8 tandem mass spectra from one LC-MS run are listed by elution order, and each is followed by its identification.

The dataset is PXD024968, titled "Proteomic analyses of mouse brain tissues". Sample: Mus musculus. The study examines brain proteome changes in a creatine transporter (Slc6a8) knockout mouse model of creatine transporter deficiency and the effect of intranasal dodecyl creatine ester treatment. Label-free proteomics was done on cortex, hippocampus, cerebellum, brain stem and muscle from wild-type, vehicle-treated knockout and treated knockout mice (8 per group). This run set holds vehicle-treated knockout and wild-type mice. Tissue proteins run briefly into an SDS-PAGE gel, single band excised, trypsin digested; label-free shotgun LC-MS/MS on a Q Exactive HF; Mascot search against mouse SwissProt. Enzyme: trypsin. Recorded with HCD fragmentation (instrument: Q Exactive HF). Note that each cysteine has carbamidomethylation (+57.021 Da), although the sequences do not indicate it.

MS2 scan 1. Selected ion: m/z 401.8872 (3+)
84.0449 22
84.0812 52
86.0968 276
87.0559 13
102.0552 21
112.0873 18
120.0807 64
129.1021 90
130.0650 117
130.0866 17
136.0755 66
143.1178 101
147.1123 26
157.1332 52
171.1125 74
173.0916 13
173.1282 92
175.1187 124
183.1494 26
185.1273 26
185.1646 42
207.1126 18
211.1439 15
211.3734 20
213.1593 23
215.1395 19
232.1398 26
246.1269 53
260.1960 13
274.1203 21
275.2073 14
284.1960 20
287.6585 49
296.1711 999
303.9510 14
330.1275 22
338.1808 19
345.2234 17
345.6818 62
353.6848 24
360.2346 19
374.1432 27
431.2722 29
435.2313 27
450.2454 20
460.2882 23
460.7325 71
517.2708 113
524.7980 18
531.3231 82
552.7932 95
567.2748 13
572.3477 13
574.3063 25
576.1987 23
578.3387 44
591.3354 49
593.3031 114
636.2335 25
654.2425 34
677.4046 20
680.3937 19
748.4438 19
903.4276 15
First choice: VAIVDDPRYR (almost certain)
Cleavages seen: 7 of 9
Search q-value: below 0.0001
Species: Mus musculus
Peak assignments:
84.0449 22 none
84.0812 52 none
86.0968 276 Imm-L/I
87.0559 13 none
102.0552 21 none
112.0873 18 Imm-R-NH3
120.0807 64 none
129.1021 90 none
130.0650 117 none
130.0866 17 none
136.0755 66 Imm-Y
143.1178 101 a2
147.1123 26 none
157.1332 52 internal-AI-CO
171.1125 74 b2
173.0916 13 none
173.1282 92 none
175.1187 124 y1
183.1494 26 none
185.1273 26 internal-AI
185.1646 42 internal-IV-CO
207.1126 18 none
211.1439 15 none
211.3734 20 none
213.1593 23 internal-IV
215.1395 19 none
232.1398 26 none
246.1269 53 none
260.1960 13 none
274.1203 21 none
275.2073 14 none
284.1960 20 b3
287.6585 49 y4-NH3^2
296.1711 999 y4^2
303.9510 14 none
330.1275 22 internal-VDD
338.1808 19 y2
345.2234 17 none
345.6818 62 none
353.6848 24 y5^2
360.2346 19 none
374.1432 27 none
431.2722 29 none
435.2313 27 none
450.2454 20 none
460.2882 23 none
460.7325 71 y7^2
517.2708 113 y8^2
524.7980 18 none
531.3231 82 none
552.7932 95 y9^2
567.2748 13 none
572.3477 13 none
574.3063 25 y4-NH3
576.1987 23 none
578.3387 44 none
591.3354 49 y4
593.3031 114 none
636.2335 25 none
654.2425 34 none
677.4046 20 none
680.3937 19 none
748.4438 19 none
903.4276 15 y7-NH3

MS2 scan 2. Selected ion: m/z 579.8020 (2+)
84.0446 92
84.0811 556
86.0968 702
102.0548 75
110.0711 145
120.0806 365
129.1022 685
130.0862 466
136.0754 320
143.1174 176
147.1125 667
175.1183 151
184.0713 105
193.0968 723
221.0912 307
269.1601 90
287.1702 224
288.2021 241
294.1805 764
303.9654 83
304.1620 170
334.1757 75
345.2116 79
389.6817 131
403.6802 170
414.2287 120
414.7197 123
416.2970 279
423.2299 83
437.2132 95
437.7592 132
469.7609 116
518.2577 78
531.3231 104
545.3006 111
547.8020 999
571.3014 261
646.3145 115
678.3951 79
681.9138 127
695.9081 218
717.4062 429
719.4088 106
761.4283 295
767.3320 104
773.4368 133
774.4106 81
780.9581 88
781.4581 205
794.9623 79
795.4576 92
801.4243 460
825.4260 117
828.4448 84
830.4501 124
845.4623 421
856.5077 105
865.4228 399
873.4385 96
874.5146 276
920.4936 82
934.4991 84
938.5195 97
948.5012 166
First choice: GYLM[Oxidation]RVEFK (almost certain)
Cleavages seen: 6 of 8
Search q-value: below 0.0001
Peak assignments:
84.0446 92 Imm-E-H2O
84.0811 556 Imm-K-NH3
86.0968 702 Imm-L/I
102.0548 75 Imm-E
110.0711 145 none
120.0806 365 Imm-F
129.1022 685 y1-H2O
130.0862 466 y1-NH3
136.0754 320 Imm-Y
143.1174 176 none
147.1125 667 y1
175.1183 151 none
184.0713 105 none
193.0968 723 a2
221.0912 307 b2
269.1601 90 none
287.1702 224 none
288.2021 241 none
294.1805 764 y2
303.9654 83 none
304.1620 170 none
334.1757 75 b3
345.2116 79 none
389.6817 131 none
403.6802 170 none
414.2287 120 none
414.7197 123 none
416.2970 279 none
423.2299 83 y3
437.2132 95 none
437.7592 132 y7-CH4SO^2
469.7609 116 y7^2
518.2577 78 none
531.3231 104 none
545.3006 111 none
547.8020 999 prec-CH4SO^2
571.3014 261 none
646.3145 115 none
678.3951 79 y5
681.9138 127 none
695.9081 218 none
717.4062 429 none
719.4088 106 none
761.4283 295 y6-CH4SO
767.3320 104 none
773.4368 133 none
774.4106 81 none
780.9581 88 none
781.4581 205 none
794.9623 79 none
795.4576 92 none
801.4243 460 b7-CH4SO
825.4260 117 y6
828.4448 84 none
830.4501 124 none
845.4623 421 none
856.5077 105 none
865.4228 399 b7
873.4385 96 none
874.5146 276 y7-CH4SO
920.4936 82 y7-H2O
934.4991 84 none
938.5195 97 y7
948.5012 166 none
Probably mixed in: HGEIESNVNLQVDER [z=3] - y1 at 175.1183, y2 at 304.1620, b4 at 437.2132, y4 at 518.2577, y5 at 646.3145, b7 at 767.3320, y7 at 873.4385

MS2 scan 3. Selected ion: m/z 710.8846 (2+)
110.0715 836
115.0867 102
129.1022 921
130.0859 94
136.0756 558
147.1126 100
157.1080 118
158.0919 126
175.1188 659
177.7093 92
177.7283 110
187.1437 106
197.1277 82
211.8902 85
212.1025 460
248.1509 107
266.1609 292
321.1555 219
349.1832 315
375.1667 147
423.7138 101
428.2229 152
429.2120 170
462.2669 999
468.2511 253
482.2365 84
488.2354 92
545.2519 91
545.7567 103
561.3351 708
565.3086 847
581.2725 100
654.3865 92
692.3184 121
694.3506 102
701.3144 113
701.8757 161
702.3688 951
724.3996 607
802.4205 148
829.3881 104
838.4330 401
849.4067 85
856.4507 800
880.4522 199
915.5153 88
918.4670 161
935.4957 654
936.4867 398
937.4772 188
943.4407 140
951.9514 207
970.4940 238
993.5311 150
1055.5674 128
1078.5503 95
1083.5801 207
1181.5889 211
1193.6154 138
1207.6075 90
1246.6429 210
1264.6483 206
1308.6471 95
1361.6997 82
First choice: RAAEILSDNIYR (highly likely)
Cleavages seen: 9 of 11
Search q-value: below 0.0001
Species: Mus musculus
Peak assignments:
110.0715 836 none
115.0867 102 none
129.1022 921 none
130.0859 94 none
136.0756 558 Imm-Y
147.1126 100 none
157.1080 118 y1-H2O
158.0919 126 y1-NH3
175.1188 659 y1
177.7093 92 none
177.7283 110 none
187.1437 106 none
197.1277 82 none
211.8902 85 none
212.1025 460 none
248.1509 107 none
266.1609 292 none
321.1555 219 y2-NH3
349.1832 315 none
375.1667 147 none
423.7138 101 none
428.2229 152 b4
429.2120 170 none
462.2669 999 none
468.2511 253 none
482.2365 84 none
488.2354 92 none
545.2519 91 none
545.7567 103 none
561.3351 708 none
565.3086 847 y4
581.2725 100 none
654.3865 92 b6
692.3184 121 none
694.3506 102 none
701.3144 113 none
701.8757 161 prec-H2O^2
702.3688 951 prec-NH3^2
724.3996 607 b7-NH3
802.4205 148 none
829.3881 104 none
838.4330 401 b8-H2O
849.4067 85 none
856.4507 800 b8
880.4522 199 y7
915.5153 88 none
918.4670 161 none
935.4957 654 none
936.4867 398 none
937.4772 188 none
943.4407 140 none
951.9514 207 none
970.4940 238 b9
993.5311 150 y8
1055.5674 128 none
1078.5503 95 none
1083.5801 207 b10
1181.5889 211 none
1193.6154 138 y10
1207.6075 90 none
1246.6429 210 b11
1264.6483 206 y11
1308.6471 95 none
1361.6997 82 none

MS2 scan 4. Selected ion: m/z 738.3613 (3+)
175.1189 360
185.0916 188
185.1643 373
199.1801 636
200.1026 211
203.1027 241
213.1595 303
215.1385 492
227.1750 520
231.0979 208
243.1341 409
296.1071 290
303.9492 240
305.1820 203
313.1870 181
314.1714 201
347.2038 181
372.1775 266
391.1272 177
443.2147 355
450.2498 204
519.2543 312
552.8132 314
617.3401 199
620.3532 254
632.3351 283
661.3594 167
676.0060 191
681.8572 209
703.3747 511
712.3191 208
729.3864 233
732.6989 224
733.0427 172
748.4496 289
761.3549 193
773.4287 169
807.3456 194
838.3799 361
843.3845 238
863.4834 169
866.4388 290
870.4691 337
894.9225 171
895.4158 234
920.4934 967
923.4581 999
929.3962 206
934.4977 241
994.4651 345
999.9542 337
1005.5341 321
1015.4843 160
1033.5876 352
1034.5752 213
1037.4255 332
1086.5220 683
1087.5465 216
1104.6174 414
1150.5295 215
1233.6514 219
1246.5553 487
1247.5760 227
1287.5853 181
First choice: SPSASSLSSMSSVASSVSSKPSR (highly likely)
Cleavages seen: 6 of 22
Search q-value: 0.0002
Species: Mus musculus
Peak assignments:
175.1189 360 y1
185.0916 188 b2
185.1643 373 none
199.1801 636 none
200.1026 211 none
203.1027 241 none
213.1595 303 none
215.1385 492 none
227.1750 520 none
231.0979 208 none
243.1341 409 none
296.1071 290 none
303.9492 240 none
305.1820 203 none
313.1870 181 none
314.1714 201 none
347.2038 181 none
372.1775 266 none
391.1272 177 none
443.2147 355 none
450.2498 204 none
519.2543 312 none
552.8132 314 y11^2
617.3401 199 none
620.3532 254 none
632.3351 283 none
661.3594 167 y6
676.0060 191 none
681.8572 209 none
703.3747 511 none
712.3191 208 none
729.3864 233 none
732.6989 224 prec-NH3^3
733.0427 172 none
748.4496 289 none
761.3549 193 none
773.4287 169 none
807.3456 194 none
838.3799 361 none
843.3845 238 none
863.4834 169 none
866.4388 290 none
870.4691 337 none
894.9225 171 none
895.4158 234 none
920.4934 967 none
923.4581 999 none
929.3962 206 none
934.4977 241 y9
994.4651 345 none
999.9542 337 none
1005.5341 321 y10
1015.4843 160 none
1033.5876 352 none
1034.5752 213 none
1037.4255 332 none
1086.5220 683 none
1087.5465 216 none
1104.6174 414 y11
1150.5295 215 none
1233.6514 219 none
1246.5553 487 none
1247.5760 227 none
1287.5853 181 none

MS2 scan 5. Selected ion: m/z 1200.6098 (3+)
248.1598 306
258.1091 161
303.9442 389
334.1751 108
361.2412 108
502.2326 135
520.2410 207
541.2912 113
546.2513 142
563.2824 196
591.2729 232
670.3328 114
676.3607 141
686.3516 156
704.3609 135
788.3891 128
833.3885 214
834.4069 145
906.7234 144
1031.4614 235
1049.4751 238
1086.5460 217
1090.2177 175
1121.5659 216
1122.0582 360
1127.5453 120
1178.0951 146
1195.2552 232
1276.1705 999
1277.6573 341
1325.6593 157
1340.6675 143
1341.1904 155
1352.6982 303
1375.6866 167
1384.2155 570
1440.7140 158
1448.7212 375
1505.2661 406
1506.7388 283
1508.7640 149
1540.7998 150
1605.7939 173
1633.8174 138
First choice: YGIGEALESEPVIACNPYKRPGPPSTPEASAITK (highly likely)
Cleavages seen: 12 of 33
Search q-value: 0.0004
Species: Mus musculus
Peak assignments:
248.1598 306 y2
258.1091 161 internal-GEA
303.9442 389 none
334.1751 108 b3
361.2412 108 y3
502.2326 135 b5-H2O
520.2410 207 b5
541.2912 113 none
546.2513 142 none
563.2824 196 a6
591.2729 232 b6
670.3328 114 none
676.3607 141 a7
686.3516 156 b7-H2O
704.3609 135 b7
788.3891 128 none
833.3885 214 b8
834.4069 145 none
906.7234 144 none
1031.4614 235 b10-H2O
1049.4751 238 b10
1086.5460 217 none
1090.2177 175 none
1121.5659 216 y21^2
1122.0582 360 y21^2 13C
1127.5453 120 none
1178.0951 146 y22^2
1195.2552 232 none
1276.1705 999 y24^2
1277.6573 341 none
1325.6593 157 none
1340.6675 143 y25^2
1341.1904 155 none
1352.6982 303 y14
1375.6866 167 y26-NH3^2
1384.2155 570 y26^2
1440.7140 158 none
1448.7212 375 y27^2
1505.2661 406 y28^2
1506.7388 283 none
1508.7640 149 none
1540.7998 150 y29^2
1605.7939 173 none
1633.8174 138 y31^2

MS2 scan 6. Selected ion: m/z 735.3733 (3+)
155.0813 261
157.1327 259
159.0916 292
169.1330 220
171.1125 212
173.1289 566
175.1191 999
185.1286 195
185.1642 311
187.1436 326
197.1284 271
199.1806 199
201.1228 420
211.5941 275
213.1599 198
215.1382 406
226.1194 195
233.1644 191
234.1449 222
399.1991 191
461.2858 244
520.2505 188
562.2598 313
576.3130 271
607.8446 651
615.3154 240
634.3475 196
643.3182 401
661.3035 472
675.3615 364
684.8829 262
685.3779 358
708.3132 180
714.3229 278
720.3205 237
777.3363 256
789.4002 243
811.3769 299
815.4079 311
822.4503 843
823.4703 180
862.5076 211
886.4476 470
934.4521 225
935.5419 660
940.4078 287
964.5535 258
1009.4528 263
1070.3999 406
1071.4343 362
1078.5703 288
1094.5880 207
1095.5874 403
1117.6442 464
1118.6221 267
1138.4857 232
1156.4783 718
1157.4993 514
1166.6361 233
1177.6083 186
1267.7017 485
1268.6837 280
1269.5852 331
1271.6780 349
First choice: AVTHVGMDESEIIFVDWKK (highly likely)
Cleavages seen: 8 of 18
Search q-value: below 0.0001
Peak assignments:
155.0813 261 none
157.1327 259 none
159.0916 292 Imm-W
169.1330 220 none
171.1125 212 b2
173.1289 566 none
175.1191 999 none
185.1286 195 none
185.1642 311 none
187.1436 326 none
197.1284 271 none
199.1806 199 none
201.1228 420 none
211.5941 275 none
213.1599 198 none
215.1382 406 none
226.1194 195 none
233.1644 191 none
234.1449 222 none
399.1991 191 none
461.2858 244 y3
520.2505 188 none
562.2598 313 none
576.3130 271 y4
607.8446 651 none
615.3154 240 none
634.3475 196 none
643.3182 401 none
661.3035 472 none
675.3615 364 none
684.8829 262 none
685.3779 358 none
708.3132 180 none
714.3229 278 none
720.3205 237 none
777.3363 256 none
789.4002 243 none
811.3769 299 b8
815.4079 311 none
822.4503 843 y6
823.4703 180 none
862.5076 211 none
886.4476 470 none
934.4521 225 none
935.5419 660 y7
940.4078 287 b9
964.5535 258 none
1009.4528 263 none
1070.3999 406 none
1071.4343 362 none
1078.5703 288 none
1094.5880 207 none
1095.5874 403 none
1117.6442 464 none
1118.6221 267 none
1138.4857 232 b11-H2O
1156.4783 718 b11
1157.4993 514 none
1166.6361 233 none
1177.6083 186 none
1267.7017 485 none
1268.6837 280 none
1269.5852 331 b12
1271.6780 349 none

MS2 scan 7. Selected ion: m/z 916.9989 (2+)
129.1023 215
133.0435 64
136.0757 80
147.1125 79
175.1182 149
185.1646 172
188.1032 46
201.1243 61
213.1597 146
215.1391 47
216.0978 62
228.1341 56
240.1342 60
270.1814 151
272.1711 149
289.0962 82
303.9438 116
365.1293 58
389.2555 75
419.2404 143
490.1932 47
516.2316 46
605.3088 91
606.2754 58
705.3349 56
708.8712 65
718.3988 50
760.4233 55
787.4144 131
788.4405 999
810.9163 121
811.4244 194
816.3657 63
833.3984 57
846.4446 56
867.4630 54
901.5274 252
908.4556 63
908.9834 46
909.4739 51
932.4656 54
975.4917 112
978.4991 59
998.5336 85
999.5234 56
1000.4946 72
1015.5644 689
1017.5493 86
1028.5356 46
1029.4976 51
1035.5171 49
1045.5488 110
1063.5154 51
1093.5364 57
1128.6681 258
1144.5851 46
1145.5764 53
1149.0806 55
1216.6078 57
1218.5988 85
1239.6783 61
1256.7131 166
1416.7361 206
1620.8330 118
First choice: VLGFCQLNLPSGKFPR (almost certain)
Cleavages seen: 12 of 15
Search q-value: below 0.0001
Species: Mus musculus
Peak assignments:
129.1023 215 none
133.0435 64 Imm-C(cam)
136.0757 80 none
147.1125 79 none
175.1182 149 y1
185.1646 172 a2
188.1032 46 none
201.1243 61 none
213.1597 146 b2
215.1391 47 none
216.0978 62 none
228.1341 56 internal-LN
240.1342 60 none
270.1814 151 b3
272.1711 149 y2
289.0962 82 internal-CQ
303.9438 116 none
365.1293 58 internal-GFC
389.2555 75 none
419.2404 143 y3
490.1932 47 none
516.2316 46 none
605.3088 91 none
606.2754 58 none
705.3349 56 b6
708.8712 65 y12^2
718.3988 50 none
760.4233 55 none
787.4144 131 none
788.4405 999 y7
810.9163 121 y14^2
811.4244 194 y14^2 13C
816.3657 63 none
833.3984 57 none
846.4446 56 none
867.4630 54 y15^2
901.5274 252 y8
908.4556 63 none
908.9834 46 none
909.4739 51 none
932.4656 54 b8
975.4917 112 none
978.4991 59 none
998.5336 85 y9-NH3
999.5234 56 none
1000.4946 72 none
1015.5644 689 y9
1017.5493 86 a9
1028.5356 46 b9-NH3
1029.4976 51 none
1035.5171 49 none
1045.5488 110 b9
1063.5154 51 none
1093.5364 57 none
1128.6681 258 y10
1144.5851 46 none
1145.5764 53 none
1149.0806 55 none
1216.6078 57 none
1218.5988 85 none
1239.6783 61 y11-NH3
1256.7131 166 y11
1416.7361 206 y12
1620.8330 118 y14

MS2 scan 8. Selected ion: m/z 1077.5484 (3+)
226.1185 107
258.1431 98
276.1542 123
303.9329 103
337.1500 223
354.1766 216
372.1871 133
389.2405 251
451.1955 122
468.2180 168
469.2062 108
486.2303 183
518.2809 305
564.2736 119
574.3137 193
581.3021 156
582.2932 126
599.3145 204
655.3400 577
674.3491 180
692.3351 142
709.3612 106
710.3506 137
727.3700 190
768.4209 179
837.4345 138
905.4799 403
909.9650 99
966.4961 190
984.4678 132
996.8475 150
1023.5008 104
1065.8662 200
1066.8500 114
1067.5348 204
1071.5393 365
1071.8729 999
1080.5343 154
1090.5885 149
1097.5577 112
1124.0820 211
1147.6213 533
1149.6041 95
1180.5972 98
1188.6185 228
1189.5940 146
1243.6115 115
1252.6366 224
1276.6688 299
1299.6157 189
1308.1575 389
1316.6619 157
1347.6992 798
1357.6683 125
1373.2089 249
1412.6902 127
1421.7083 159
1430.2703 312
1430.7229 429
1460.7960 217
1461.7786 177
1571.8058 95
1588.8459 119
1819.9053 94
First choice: ENKNLQQEISDLTEQIAEGGKHIHELEK (almost certain)
Cleavages seen: 21 of 27
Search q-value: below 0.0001
Peak assignments:
226.1185 107 none
258.1431 98 y2-H2O
276.1542 123 y2
303.9329 103 none
337.1500 223 none
354.1766 216 b3-H2O
372.1871 133 b3
389.2405 251 y3
451.1955 122 none
468.2180 168 b4-H2O
469.2062 108 b4-NH3
486.2303 183 b4
518.2809 305 y4
564.2736 119 none
574.3137 193 y10^2
581.3021 156 b5-H2O
582.2932 126 b5-NH3
599.3145 204 b5
655.3400 577 y5
674.3491 180 y12^2
692.3351 142 none
709.3612 106 b6-H2O
710.3506 137 b6-NH3
727.3700 190 b6
768.4209 179 y6
837.4345 138 b7-H2O
905.4799 403 y7
909.9650 99 y16^2
966.4961 190 y17^2
984.4678 132 b8
996.8475 150 none
1023.5008 104 none
1065.8662 200 none
1066.8500 114 none
1067.5348 204 y19^2
1071.5393 365 prec-H2O^3
1071.8729 999 prec-NH3^3
1080.5343 154 b9-NH3
1090.5885 149 y9
1097.5577 112 b9
1124.0820 211 y20^2
1147.6213 533 y10
1149.6041 95 none
1180.5972 98 none
1188.6185 228 y21^2
1189.5940 146 none
1243.6115 115 y22-H2O^2
1252.6366 224 y22^2
1276.6688 299 y11
1299.6157 189 b11
1308.1575 389 y23-NH3^2
1316.6619 157 y23^2
1347.6992 798 y12
1357.6683 125 none
1373.2089 249 y24^2
1412.6902 127 b12
1421.7083 159 b25^2
1430.2703 312 none
1430.7229 429 none
1460.7960 217 y13
1461.7786 177 none
1571.8058 95 y14-NH3
1588.8459 119 y14
1819.9053 94 none